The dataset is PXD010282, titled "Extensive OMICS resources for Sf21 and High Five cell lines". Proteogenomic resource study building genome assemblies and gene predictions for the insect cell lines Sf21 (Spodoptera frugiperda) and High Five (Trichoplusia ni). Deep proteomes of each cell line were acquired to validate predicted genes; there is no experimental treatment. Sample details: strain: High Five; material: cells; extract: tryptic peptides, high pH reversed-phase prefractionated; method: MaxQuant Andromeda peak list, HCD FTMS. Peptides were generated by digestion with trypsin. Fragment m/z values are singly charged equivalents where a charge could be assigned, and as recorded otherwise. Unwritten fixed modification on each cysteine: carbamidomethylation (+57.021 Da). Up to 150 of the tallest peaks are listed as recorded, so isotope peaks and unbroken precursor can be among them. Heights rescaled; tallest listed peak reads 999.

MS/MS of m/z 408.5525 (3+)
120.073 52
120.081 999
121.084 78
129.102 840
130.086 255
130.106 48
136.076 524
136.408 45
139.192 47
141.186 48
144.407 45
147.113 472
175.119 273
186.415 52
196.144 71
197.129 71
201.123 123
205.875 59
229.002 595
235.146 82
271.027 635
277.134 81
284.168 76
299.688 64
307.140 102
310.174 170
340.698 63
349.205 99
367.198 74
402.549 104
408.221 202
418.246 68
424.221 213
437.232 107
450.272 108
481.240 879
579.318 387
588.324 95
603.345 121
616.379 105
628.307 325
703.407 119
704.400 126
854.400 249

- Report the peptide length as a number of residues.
  Peptide length = 11 residues.

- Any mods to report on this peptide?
  None to report.

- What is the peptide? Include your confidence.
  QLKPEFGGGYK
P(correct): 99%

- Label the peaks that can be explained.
    120.08 Imm-F
  481.24 y(5)
  129.10 y(1)-H2O
  136.08 Imm-Y
  147.11 y(1)
  579.32 b(5)-NH3
  628.31 y(6)
  130.09 y(1)-NH3
  854.40 y(8)
  424.22 y(4)
  310.17 y(2)
  450.27 b(4)-NH3
  402.55 prec-H2O+++
  121.08 Imm-F isotope
  367.20 y(3)
  130.11 y(1)-H2O isotope

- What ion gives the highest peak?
  The signal at m/z 120.081 is annotated Imm-F: the immonium ion of phenylalanine.

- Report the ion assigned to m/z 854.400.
  The peak at m/z 854.400 is y(8): the last 8 residues (PEFGGGYK), charge 1+.

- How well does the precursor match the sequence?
  The calculated m/z is 408.5522, so the error is +0.9 ppm.